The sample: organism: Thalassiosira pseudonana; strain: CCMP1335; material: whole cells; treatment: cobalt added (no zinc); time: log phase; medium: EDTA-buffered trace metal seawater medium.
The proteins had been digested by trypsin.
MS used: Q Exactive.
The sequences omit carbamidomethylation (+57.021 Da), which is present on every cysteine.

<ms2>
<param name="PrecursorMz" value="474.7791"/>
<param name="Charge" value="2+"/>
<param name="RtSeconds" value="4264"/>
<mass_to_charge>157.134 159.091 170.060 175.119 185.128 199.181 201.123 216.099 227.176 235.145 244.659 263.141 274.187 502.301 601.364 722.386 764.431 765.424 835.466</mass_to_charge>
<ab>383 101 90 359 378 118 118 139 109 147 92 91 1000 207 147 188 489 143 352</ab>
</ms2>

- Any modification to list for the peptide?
  No modifications to list.

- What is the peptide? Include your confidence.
  IAYVIDVR
Confidence: high, 99%

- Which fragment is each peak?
  a2 = 157.134 | y1 = 175.119 | b2 = 185.128 | int(YV-CO) = 235.145 | int(YV) = 263.141 | y2 = 274.187 | y4 = 502.301 | y5 = 601.364 | y6 = 764.431 | y7 = 835.466